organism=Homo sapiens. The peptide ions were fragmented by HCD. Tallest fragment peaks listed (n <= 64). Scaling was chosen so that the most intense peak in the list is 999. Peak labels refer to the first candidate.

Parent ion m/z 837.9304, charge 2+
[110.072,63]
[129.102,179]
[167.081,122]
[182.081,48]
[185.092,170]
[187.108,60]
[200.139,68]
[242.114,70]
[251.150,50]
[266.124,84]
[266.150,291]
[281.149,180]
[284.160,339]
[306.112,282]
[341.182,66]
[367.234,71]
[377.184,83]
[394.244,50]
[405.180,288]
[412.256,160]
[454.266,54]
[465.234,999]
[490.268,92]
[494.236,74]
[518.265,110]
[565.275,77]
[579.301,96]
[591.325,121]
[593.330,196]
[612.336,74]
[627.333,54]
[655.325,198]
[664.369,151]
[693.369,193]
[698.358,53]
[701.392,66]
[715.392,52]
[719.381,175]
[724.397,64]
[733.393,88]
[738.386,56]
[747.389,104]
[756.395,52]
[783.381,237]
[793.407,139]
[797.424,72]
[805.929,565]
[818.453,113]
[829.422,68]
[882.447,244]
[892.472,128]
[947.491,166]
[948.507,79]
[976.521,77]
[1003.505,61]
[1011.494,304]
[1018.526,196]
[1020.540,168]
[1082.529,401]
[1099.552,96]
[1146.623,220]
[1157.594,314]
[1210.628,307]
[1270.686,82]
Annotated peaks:
465.234: y4
805.929: prec-CH4SO++
1082.529: b10
284.160: int. PSV
1157.594: y10
1210.628: b11
1011.494: b9
266.150: int. PSV-H2O
405.180: b4
306.112: b3
882.447: b8
783.381: b7
1146.623: b11-CH4SO
655.325: b6
593.330: y5
1018.526: b10-CH4SO
281.149: y2
719.381: b7-CH4SO
185.092: int. PS
1020.540: y9
947.491: b9-CH4SO
412.256: int. KPSV
664.369: y6
793.407: y7
892.472: y8
167.081: int. PS-H2O
591.325: b6-CH4SO
818.453: b8-CH4SO
518.265: b5
747.389: b14++
579.301: y10++
490.268: a5
266.124: int. HQ
377.184: a4
1270.686: y11
494.236: int. HQVE
242.114: b3-CH4SO
200.139: int. AK
829.422: prec-NH3++
341.182: b4-CH4SO
110.072: H immonium
1003.505: y9-NH3
187.108: int. SV
738.386: b14-H2O++
454.266: b5-CH4SO
627.333: y11-NH3++
251.150: int. IH
182.081: y1
Match: TGM[+15.9949]VIHQVEAKPSVY, probability 99%
PTMs: oxidation on M3
Formula: C74H119N19O23S
Calculated monoisotopic mass: 1673.8447 Da
Precursor mass error: +0.9 ppm
Bond coverage: 11 of 14
Residues the ladder does not order: T1-M3, P12-S13